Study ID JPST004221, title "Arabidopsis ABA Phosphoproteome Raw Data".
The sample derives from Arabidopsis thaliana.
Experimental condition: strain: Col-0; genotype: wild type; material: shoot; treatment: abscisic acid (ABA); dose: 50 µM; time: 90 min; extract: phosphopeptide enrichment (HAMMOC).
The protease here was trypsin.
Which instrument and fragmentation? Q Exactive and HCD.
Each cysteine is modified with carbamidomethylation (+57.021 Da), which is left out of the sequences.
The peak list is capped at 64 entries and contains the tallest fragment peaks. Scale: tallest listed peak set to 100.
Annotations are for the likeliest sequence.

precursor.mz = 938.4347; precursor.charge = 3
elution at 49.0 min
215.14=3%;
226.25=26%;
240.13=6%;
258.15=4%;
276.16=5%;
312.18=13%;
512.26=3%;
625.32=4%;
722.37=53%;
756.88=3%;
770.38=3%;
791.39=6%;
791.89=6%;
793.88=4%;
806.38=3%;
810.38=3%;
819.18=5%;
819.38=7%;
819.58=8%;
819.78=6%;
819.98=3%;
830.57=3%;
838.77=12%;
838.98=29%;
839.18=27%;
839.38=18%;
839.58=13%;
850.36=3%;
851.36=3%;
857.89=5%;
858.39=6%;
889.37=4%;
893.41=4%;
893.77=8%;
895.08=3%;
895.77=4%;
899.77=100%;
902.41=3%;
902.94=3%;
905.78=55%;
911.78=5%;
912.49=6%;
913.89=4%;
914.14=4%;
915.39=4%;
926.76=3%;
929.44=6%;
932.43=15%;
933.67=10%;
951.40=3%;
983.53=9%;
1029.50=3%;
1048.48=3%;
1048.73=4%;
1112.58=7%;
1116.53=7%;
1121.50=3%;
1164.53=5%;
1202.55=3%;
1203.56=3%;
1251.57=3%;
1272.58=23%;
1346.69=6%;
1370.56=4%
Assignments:
312.18  y2
512.26  y4
912.49  y8
983.53  y9
1112.58  y10
625.32  y11²⁺
1346.69  y12
722.37  y13²⁺
770.38  b6
1029.50  b9
1116.53  b10
1203.56  b11
1370.56  b12
851.36  b15²⁺
951.40  b17²⁺
1251.57  b23²⁺
756.88  y14-H3PO4²⁺
1272.58  b12-H3PO4
905.78  precursor-H3PO4³⁺
932.43  precursor-H2O³⁺
Best match: IRDQQEATSSSS[Phospho]PPHEASSLLAEHR
Estimated confidence: 99%
PTMs: phosphorylation on S12; Matched intensity: 37%; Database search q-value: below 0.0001; Measured neutral mass: 2812.282 Da